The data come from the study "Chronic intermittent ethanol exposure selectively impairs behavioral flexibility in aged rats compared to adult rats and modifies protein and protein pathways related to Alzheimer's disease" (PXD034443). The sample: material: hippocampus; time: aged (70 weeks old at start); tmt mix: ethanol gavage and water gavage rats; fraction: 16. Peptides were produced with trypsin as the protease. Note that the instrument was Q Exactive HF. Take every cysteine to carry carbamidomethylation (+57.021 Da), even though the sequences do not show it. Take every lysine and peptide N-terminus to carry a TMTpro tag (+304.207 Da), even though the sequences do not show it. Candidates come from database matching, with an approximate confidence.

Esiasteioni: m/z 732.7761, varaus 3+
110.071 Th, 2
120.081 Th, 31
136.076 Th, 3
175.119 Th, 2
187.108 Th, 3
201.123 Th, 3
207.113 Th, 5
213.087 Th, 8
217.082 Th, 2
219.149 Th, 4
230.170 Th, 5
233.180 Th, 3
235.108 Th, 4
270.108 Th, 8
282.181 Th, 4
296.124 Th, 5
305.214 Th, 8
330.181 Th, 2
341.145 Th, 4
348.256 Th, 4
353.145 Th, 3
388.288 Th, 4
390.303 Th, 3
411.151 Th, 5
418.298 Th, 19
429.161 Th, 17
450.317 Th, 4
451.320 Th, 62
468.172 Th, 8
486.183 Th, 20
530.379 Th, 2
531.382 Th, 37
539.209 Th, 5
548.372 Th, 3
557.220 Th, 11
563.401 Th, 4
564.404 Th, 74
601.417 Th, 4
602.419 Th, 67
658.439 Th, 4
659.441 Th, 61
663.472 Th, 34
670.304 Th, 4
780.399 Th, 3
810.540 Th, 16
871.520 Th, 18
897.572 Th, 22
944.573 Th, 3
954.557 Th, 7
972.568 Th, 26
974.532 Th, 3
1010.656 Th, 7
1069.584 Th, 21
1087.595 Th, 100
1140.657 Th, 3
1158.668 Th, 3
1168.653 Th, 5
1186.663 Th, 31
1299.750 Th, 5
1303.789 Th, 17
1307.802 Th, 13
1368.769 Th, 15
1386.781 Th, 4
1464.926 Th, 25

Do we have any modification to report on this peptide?
No modification to report.

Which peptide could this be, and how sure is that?
  LLAGPDTDVLSFVLK (prob. 99%)

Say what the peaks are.
| m/z | ion |
|---|---|
| 1087.60 | b8 |
| 564.40 | y2 |
| 602.42 | b3 |
| 451.32 | y1 |
| 659.44 | b4 |
| 531.38 | b2 |
| 663.47 | y3 |
| 120.08 | imm F |
| 1186.66 | b9 |
| 972.57 | b7 |
| 897.57 | y5 |
| 1069.58 | b8-H2O |
| 418.30 | b1 |
| 871.52 | b6 |
| 429.16 | int(PDTD) |
| 810.54 | y4 |
| 1368.77 | b11-H2O |
| 270.11 | int(GPD) |
| 305.21 | intact tag |
| 213.09 | int(PD) |
| 1010.66 | y6 |
| 954.56 | b7-H2O |
| 1299.75 | b10 |
| 207.11 | int(SF-CO) |
| 1168.65 | b9-H2O |
| 235.11 | int(SF) |
| 1386.78 | b11 |
| 341.15 | int(AGPD) |
| 1158.67 | a9 |
| 201.12 | int(LS) |
| 944.57 | a7 |
| 390.30 | a1 |
| 217.08 | int(DT) |

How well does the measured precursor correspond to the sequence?
Theory gives m/z 732.7760; the error is then +0.1 ppm.

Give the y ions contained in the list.
y1, y2, y3, y4, y5 and y6.